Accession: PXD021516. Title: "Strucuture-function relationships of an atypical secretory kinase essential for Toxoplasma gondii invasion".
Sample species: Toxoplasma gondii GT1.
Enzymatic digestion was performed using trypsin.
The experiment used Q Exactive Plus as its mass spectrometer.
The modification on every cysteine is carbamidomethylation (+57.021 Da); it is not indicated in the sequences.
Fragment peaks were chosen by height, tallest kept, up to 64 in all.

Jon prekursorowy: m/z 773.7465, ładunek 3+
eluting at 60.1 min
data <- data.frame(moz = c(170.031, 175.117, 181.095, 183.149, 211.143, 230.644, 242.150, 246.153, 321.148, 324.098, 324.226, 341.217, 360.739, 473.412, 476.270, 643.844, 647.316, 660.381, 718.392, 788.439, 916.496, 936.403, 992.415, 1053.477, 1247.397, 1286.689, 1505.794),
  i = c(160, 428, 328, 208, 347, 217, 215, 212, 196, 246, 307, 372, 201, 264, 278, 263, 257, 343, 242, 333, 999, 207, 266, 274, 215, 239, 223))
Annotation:
m/z 175.117: y1
m/z 183.149: int. PL-CO
m/z 211.143: int. PL
m/z 246.153: y2
m/z 324.098: b2
m/z 324.226: int. PLL
m/z 643.844: y12++
m/z 647.316: b5
m/z 660.381: y6
m/z 788.439: y7
m/z 916.496: y8
m/z 1286.689: y12
Best match: YCPLLVSLSPSSVQQALMVAR - 0.90
Modifications: only the fixed ones
Chemical formula: C102H171N27O30S2
Explained intensity: 53%
Backbone bonds with an ion: 8 of 20
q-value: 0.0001
Source protein: Transportin-3 (TGGT1_264830, S7UFS6)
Position in protein: 1091-1111
Stretches of unproven order: Y1-C2, P3-L5, V6-S9, P10-V13, A16-V19